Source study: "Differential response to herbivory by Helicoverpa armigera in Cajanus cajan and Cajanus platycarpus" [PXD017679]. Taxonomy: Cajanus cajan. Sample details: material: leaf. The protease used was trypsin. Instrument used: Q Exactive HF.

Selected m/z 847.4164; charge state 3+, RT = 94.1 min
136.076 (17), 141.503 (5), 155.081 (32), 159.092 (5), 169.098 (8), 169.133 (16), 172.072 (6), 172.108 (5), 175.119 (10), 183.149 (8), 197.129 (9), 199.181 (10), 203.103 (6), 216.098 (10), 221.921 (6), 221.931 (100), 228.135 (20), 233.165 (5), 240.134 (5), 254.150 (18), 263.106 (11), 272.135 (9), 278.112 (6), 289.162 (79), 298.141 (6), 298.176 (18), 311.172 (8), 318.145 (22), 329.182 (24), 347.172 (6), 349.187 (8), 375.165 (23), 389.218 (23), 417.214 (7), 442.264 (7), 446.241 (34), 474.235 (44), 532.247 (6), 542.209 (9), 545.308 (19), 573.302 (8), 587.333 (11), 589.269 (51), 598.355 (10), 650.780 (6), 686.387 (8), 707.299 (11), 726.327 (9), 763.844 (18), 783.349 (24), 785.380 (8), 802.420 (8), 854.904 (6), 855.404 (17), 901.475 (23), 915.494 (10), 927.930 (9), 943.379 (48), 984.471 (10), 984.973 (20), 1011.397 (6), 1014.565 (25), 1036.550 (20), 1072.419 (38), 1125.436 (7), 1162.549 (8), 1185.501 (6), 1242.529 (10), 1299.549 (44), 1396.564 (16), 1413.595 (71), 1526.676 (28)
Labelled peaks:
Y immonium: 136.076
internal-PG: 155.081
a2: 169.133
internal-NG: 172.072
y1: 175.119
b2: 197.129
internal-TN: 216.098
internal-NI: 228.135
b3: 254.150
y2-NH3: 272.135
internal-GYG: 278.112
y2: 289.162
internal-ITN-H2O: 311.172
internal-PGY: 318.145
internal-ITN: 329.182
internal-PGYG: 375.165
a4: 389.218
b4: 417.214
internal-ITNI: 442.264
a5: 446.241
b5: 474.235
y4: 532.247
a6: 545.308
b6: 573.302
y5: 589.269
b7: 686.387
y13 2+: 707.299
y6: 726.327
y14 2+: 763.844
y7: 783.349
b9: 901.475
y17 2+: 927.930
y8: 943.379
y18 2+: 984.471
y18 2+ M+1: 984.973
b10: 1014.565
y9: 1072.419
y10: 1185.501
y11: 1242.529
y12: 1299.549
y13-NH3: 1396.564
y13: 1413.595
y14: 1526.676
First choice: VPGYGVITNIINGGLEC[+57.0215]GHGQDNR
Probability: 0.99
Chemical formula: C107H170N34O36S
Calculated mass: 2539.2238 Da
Precursor error: +1.4 ppm
Intensity explained: 73%
Bonds covered: 20 of 23
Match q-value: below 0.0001
Organism: Cajanus cajan
Precursor neutral mass: 2539.227 Da
Stretches of unproven order: V1-P2, T8-N9, Q21-D22